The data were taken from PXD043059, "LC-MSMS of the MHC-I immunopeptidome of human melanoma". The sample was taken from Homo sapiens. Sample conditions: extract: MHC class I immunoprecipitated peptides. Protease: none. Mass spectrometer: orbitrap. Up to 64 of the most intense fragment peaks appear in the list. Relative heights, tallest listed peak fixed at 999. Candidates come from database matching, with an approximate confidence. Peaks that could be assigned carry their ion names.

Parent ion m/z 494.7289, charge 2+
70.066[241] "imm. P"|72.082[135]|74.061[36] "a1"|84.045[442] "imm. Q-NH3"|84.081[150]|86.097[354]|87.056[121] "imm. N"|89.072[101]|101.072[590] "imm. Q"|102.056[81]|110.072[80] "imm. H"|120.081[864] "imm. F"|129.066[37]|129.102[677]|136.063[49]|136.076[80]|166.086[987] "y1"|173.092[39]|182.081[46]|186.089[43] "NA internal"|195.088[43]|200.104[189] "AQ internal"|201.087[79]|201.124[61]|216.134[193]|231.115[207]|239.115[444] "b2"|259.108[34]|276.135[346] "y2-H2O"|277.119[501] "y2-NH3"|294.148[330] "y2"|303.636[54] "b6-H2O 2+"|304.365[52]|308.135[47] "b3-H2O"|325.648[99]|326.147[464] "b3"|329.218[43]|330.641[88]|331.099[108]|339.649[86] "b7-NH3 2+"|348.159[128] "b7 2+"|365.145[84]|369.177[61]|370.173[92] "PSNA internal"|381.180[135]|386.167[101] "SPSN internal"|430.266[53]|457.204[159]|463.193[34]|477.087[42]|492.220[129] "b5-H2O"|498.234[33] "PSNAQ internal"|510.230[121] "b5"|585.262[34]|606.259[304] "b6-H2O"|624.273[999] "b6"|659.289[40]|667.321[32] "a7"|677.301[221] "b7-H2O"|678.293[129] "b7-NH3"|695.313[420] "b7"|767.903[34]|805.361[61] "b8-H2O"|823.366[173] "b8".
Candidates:
1. THSPSNAQF, 0.99
Calculated monoisotopic mass: 987.4410 Da
Cleavages seen: 6 of 8
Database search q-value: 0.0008
Source protein: N-alpha-acetyltransferase 25, NatB auxiliary subunit (NAA25, Q14CX7)
Protein's organism: Homo sapiens
Observed mass: 987.443 Da